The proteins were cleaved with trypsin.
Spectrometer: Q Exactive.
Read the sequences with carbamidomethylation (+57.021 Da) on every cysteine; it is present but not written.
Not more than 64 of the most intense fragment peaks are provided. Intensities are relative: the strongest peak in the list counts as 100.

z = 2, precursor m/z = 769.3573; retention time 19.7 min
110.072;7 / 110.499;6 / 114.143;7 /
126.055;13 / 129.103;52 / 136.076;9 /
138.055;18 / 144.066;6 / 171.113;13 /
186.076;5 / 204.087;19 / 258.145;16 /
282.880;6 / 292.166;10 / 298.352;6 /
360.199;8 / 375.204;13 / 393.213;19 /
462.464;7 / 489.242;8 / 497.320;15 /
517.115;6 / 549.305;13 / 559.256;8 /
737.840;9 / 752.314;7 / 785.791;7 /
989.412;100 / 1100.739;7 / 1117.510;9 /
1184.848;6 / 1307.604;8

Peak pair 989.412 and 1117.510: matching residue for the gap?
A residue mass of 128.095, that of lysine (K), matches the observed gap of 128.098.

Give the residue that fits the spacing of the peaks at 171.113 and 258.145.
The interval measures 87.032 and matches serine (S), residue mass 87.032.

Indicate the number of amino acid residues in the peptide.
Number of residues: 13.

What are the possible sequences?
IGSYKPQCDEQGR (prob. 0.99)

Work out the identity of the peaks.
360.199 is y3 | 489.242 is y4 | 989.412 is y8 | 1117.510 is y9 | 559.256 is y9²⁺ | 171.113 is b2 | 258.145 is b3 | 549.305 is b5 | 292.166 is internal YK | 136.076 is immonium Y

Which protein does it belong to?
CD74 molecule, major histocompatibility complex, class II invariant chain a (cd74a, A0A671WL77), residues 211 to 223.